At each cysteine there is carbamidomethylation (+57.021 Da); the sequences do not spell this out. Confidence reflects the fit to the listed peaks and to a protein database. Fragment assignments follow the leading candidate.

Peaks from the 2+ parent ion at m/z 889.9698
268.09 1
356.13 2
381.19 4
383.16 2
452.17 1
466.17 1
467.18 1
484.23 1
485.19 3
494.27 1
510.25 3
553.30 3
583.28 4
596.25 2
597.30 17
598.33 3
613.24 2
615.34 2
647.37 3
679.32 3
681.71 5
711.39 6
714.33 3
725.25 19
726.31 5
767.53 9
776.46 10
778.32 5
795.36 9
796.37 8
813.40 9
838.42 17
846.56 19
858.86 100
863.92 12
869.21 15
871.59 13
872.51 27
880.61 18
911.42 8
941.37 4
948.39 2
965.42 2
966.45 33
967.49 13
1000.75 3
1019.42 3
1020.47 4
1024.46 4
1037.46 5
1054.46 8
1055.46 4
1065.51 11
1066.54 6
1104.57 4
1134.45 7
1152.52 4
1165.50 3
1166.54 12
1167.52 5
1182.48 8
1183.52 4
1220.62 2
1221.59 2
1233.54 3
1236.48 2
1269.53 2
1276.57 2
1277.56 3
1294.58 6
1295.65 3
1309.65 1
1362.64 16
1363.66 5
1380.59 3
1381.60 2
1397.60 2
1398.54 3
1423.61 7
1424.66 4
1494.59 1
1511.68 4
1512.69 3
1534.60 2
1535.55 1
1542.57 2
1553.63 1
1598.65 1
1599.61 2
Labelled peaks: y2 +SR(+6) 268.09, y3 +L 381.19, y4 +E 510.25, y5 +S 597.30, y6 +Q 725.25, y7 +L 838.42, y8 +Q 966.45, y9 +V 1065.51, y10 +T 1166.54, y11 +Q 1294.58, y12 +E 1423.61, y13^2 +Q 776.46, b3 +NLQ 356.13, b4 +E 485.19, b5 +Q 613.24, b6 +T 714.33, b7 +V 813.40, b8 +Q 941.37, b9 +L 1054.46, b10 +Q 1182.48, b11 +S 1269.53, b12 +E 1398.54, b13 +L 1511.68, y8-H2O 948.39, y11-H2O 1276.57, y11-NH3 1277.56, y13-H2O^2 767.53, b4-H2O 467.18, b5-NH3 596.25, b7-H2O 795.36, b9-NH3 1037.46, b10-NH3 1165.50, b12-H2O 1380.59, p-H2O^2 880.61, y5 M+1 598.33, y6 M+1 726.31, y8 M+1 967.49, b9 M+1 1055.46, y9 M+1 1066.54, y10 M+1 1167.52, b10 M+1 1183.52, y11 M+1 1295.65, y12 M+1 1424.66, b13 M+1 1512.69
Interpretation: NLQEQTVQLQSELSR(+6), firm
Modified residues: a heavy SILAC label on R15
Theoretical neutral mass: 1777.9266 Da
Precursor error: -0.9 ppm
Intensity explained: 48%
Backbone bonds with an ion: 12 of 14
Protein match: Nucleoprotein TPR (TPR, P12270)
Taxon: Homo sapiens

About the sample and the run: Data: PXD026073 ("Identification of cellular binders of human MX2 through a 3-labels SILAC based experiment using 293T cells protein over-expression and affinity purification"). Species of origin: Homo sapiens. Proteolytic enzyme: trypsin. MS used: LTQ Orbitrap Velos. Fragments were measured at unit resolution, so match them within 0.5 m/z.